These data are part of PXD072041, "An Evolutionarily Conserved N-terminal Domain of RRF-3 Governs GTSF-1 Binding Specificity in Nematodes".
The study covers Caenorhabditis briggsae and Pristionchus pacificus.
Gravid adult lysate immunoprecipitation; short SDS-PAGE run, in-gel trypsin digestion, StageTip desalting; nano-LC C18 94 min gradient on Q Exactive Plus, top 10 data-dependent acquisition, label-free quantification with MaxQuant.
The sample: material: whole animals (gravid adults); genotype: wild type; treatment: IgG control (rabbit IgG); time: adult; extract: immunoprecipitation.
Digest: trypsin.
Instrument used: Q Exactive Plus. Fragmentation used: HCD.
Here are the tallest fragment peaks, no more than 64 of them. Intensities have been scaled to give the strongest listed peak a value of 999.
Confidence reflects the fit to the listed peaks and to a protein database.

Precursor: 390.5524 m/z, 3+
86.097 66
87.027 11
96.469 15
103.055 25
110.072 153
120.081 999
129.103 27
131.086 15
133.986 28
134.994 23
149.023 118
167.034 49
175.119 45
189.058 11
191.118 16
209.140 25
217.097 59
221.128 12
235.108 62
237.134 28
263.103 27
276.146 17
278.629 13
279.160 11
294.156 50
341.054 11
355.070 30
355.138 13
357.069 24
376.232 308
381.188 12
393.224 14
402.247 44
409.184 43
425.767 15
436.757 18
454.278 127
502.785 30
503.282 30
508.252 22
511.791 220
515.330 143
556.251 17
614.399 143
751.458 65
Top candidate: FDGVHVINLR
How sure: very strong, 99%
Modified residues: none
Source protein: Small ribosomal subunit protein uS2 (WBGene00114683, A0A2A6BAC6)
Residues: 43-52
Species: Pristionchus pacificus
Measured neutral mass: 1168.635 Da
Order not fixed by the main ion series: N8-L9
Assigned peaks:
L/I immonium: 86.097
H immonium: 110.072
F immonium: 120.081
y1: 175.119
internal VH-CO: 209.140
a2: 235.108
internal VH: 237.134
b2: 263.103
b5(2+): 278.629
internal GVH: 294.156
y6(2+): 376.232
internal GVHV: 393.224
y3: 402.247
internal DGVH: 409.184
y7(2+): 425.767
y8(2+): 454.278
y9-H2O(2+): 502.785
y9-NH3(2+): 503.282
y9(2+): 511.791
y4: 515.330
b5: 556.251
y5: 614.399
y6: 751.458